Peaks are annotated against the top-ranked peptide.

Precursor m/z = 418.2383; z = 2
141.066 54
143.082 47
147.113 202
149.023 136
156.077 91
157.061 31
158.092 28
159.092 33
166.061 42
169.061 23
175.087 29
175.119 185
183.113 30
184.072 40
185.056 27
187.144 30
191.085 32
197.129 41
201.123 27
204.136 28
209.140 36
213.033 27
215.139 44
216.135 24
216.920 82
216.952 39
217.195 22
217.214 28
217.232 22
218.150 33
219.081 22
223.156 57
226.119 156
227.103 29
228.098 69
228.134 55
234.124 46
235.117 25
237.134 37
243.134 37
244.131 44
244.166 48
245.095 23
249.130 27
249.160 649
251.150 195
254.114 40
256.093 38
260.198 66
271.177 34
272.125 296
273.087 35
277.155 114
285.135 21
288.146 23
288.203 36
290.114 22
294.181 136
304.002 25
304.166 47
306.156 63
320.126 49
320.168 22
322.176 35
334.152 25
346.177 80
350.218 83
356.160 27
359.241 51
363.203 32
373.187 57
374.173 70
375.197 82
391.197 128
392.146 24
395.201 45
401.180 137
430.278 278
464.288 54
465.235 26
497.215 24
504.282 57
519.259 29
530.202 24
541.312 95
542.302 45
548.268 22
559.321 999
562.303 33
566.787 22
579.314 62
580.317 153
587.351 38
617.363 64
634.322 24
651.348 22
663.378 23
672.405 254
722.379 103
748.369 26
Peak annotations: 175.119 y1 +R | 288.203 y2 +I | 359.241 y3 +A | 430.278 y4 +A | 559.321 y5 +E | 672.405 y6 +L | 277.155 b2 +YL | 548.268 b5 +EAA | 158.092 y1-NH3 | 271.177 y2-NH3 | 541.312 y5-H2O | 249.160 a2 | 254.114 int(EAA-H2O) | 272.125 int(EAA)
Match: YLEAAIR, 50%; alternatively YLEAALR, 25%; alternatively YIEAAIR, 25%
Leucine and isoleucine cannot be told apart here.

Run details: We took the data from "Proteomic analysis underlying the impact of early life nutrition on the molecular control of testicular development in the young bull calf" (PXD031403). The sample originates from Bos taurus. Digested with trypsin. The peptide ions were fragmented by HCD; the mass spectrometer was Q Exactive.